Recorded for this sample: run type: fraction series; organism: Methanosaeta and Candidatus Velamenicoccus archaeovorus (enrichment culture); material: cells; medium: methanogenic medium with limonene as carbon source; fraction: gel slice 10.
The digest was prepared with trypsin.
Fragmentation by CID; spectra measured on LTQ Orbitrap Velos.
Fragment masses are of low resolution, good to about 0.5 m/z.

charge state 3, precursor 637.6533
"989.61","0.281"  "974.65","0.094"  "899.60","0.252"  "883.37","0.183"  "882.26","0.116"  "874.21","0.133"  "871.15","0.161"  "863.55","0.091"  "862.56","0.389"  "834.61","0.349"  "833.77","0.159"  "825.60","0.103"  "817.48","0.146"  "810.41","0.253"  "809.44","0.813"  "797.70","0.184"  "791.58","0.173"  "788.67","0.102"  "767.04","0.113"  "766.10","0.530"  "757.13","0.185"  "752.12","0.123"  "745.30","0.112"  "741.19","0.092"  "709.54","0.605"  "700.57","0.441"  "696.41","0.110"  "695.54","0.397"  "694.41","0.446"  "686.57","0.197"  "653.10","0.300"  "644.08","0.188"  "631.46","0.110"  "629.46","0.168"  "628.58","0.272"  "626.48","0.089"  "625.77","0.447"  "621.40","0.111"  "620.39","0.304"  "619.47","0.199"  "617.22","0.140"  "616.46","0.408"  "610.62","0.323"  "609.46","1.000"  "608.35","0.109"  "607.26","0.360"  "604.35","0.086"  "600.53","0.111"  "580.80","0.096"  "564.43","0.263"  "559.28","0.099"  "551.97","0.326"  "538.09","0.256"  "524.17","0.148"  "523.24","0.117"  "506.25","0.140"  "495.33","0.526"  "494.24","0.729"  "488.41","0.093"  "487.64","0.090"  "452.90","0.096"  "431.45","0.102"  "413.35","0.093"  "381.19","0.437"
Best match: LGM[Oxidation]LKEEGDLDSILSM[Oxidation]K [99%]
Elemental formula: C80H139N19O30S2
Monoisotopic mass: 1909.9377 Da
Explained intensity: 43%
Measured neutral mass: 1909.938 Da
Residues whose order the peaks leave open: L4-K5, G8-L10, S15-K17
Fragment assignments: y3 at 381.19 | y4 at 494.24 | y5 at 607.26 | y6 at 694.41 | y7 at 809.44 | y14 2+ at 797.70 | y15 2+ at 871.15 | y16 2+ at 899.60 | b5 at 559.28 | b7 at 817.48 | b10 2+ at 551.97 | b11 2+ at 609.46 | b12 2+ at 653.10 | b13 2+ at 709.54 | b14 2+ at 766.10 | y5 M+1 at 608.35 | y7 M+1 at 810.41